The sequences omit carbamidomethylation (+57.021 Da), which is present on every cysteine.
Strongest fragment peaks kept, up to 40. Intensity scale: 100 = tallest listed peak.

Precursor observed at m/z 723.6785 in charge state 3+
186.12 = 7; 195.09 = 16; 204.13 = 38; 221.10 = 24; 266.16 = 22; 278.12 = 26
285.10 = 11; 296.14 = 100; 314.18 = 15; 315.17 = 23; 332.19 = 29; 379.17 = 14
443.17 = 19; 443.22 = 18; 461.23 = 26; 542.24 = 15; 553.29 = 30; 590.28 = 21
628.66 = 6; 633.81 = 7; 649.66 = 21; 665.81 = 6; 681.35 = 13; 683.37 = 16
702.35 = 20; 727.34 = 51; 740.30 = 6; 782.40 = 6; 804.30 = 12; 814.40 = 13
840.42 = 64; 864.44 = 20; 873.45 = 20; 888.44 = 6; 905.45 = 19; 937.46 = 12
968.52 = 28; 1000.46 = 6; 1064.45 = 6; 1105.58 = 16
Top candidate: TGHM(ox)VM(ox)DLFHKLHEEQGK
Match probability: 0.99
Formula: C93H145N27O29S2
Precursor mass error: -0.3 ppm
Share of listed intensity explained: 85%
Cleavages seen: 12 of 17
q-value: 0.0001
Fragment assignments:
186.12,y2-H2O
195.09,internal GH
204.13,y2
266.16,internal HK
278.12,b3-H2O
285.10,internal HM(ox)
296.14,b3
314.18,y3-H2O
315.17,y3-NH3
332.19,y3
379.17,b4-CH4SO
443.17,b4
443.22,y4-H2O
461.23,y4
542.24,b5
553.29,y9 2+
590.28,y5
683.37,y11 2+
702.35,p-CH4SO 3+
727.34,y6
740.30,b7-CH4SO
782.40,y13-CH4SO 2+
804.30,b7
814.40,y13 2+
840.42,y7
905.45,y15-CH4SO 2+
937.46,y15 2+
968.52,y8
1000.46,b9-CH4SO
1064.45,b9
1105.58,y9

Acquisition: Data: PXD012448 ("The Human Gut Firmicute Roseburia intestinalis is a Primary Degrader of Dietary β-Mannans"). The sample material stems from Roseburia intestinalis L1-82. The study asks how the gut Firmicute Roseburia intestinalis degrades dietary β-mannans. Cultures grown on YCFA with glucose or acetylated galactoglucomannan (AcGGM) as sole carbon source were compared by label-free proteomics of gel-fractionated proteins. Experimental condition: strain: L1-82; genome: PRJNA30005; medium: YCFA with 0.5% glucose; time: mid-exponential phase. Cleavage enzyme: trypsin. Spectra were acquired by HCD fragmentation; the instrument was Q Exactive.